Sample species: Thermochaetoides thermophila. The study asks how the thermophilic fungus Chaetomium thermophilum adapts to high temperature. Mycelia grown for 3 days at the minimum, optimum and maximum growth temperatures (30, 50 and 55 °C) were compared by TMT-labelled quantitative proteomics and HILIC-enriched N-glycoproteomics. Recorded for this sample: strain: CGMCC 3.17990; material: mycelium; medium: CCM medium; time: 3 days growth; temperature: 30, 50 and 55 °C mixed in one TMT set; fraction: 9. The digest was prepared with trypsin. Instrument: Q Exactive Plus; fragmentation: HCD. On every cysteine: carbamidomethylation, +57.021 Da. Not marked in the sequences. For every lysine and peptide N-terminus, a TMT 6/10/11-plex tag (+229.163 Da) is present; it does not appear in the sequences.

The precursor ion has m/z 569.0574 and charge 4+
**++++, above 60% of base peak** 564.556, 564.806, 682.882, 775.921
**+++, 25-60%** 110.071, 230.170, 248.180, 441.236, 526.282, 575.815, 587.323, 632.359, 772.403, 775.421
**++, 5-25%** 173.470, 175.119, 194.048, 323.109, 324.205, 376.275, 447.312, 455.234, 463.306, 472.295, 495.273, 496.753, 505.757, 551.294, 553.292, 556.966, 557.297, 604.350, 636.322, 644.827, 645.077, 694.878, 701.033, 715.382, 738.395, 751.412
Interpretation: LEDQGHTLVTTSDKDR, confident
PTMs: only the fixed ones | Calculated monoisotopic mass: 2272.2065 Da | Precursor mass error: -2.6 ppm | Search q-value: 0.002 | Source protein: Formate dehydrogenase (FDH, G0SGU4) | Residues: 35-50 | Organism: Chaetomium thermophilum | Measured neutral mass: 2272.200 Da | Specificity: one end was not made by the enzyme
Peak labels:
y1 175.119
y3 2+ 324.205
y7 2+ 526.282
y8 2+ 575.815
y9 2+ 632.359
y10 2+ 682.882
y11 2+ 751.412
b2 472.295
b3 587.323
b4 715.382
b5 772.403
b6 2+ 455.234
b7 2+ 505.757
b7-H2O 2+ 496.753
b8-H2O 2+ 553.292
precursor-H2O 4+ 564.556
precursor-NH3 4+ 564.806
imm H 110.071
cleaved tag 230.170